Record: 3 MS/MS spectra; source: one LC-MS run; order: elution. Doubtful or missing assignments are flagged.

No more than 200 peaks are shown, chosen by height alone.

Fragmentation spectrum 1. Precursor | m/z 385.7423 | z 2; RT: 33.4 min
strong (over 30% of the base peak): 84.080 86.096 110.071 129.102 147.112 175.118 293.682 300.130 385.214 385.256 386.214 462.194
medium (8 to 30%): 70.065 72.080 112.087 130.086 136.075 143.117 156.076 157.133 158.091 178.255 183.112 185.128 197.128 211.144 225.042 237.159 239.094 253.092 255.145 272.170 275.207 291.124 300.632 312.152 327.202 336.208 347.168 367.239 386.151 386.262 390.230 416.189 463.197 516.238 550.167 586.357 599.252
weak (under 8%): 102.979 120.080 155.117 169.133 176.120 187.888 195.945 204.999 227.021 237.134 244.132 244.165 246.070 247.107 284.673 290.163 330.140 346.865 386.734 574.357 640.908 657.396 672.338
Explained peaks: 147.112 -> y1, 275.207 -> y2, 390.230 -> y3, 586.357 -> y5, 293.682 -> y5(2+), 657.396 -> y6, 185.128 -> b2, 129.102 -> y1-H2O, 130.086 -> y1-NH3, 284.673 -> y5-H2O(2+), 157.133 -> a2, 70.065 -> immonium P, 72.080 -> immonium V, 84.080 -> immonium K-NH3, 86.096 -> immonium L/I
Best candidate: LAPVDKK
Confidence in the match: 0.60
Neutral mass: 769.470 Da

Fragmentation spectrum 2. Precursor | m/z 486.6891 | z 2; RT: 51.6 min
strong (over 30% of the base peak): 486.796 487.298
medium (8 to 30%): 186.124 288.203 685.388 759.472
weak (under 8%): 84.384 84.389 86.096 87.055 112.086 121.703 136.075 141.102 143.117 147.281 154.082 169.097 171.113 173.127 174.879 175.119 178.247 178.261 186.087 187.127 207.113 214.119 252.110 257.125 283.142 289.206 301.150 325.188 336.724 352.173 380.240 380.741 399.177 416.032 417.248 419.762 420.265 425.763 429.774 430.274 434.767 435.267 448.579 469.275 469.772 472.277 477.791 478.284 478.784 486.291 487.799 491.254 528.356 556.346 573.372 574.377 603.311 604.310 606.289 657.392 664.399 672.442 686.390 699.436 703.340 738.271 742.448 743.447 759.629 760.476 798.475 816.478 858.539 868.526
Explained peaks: nothing assigned
Best candidate: no confident match
Neutral mass: 971.364 Da

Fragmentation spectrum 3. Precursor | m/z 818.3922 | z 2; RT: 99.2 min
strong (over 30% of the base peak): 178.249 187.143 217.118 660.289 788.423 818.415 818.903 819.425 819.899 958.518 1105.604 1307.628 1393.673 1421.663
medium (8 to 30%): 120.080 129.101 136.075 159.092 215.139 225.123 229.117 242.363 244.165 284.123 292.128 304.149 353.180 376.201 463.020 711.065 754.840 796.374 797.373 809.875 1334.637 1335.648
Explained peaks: nothing assigned
Best candidate: none found
Neutral mass: 1634.770 Da

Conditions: Sample conditions: organism: Saccharomyces cerevisiae. The protease used was trypsin. The technique used to fragment the peptides was HCD.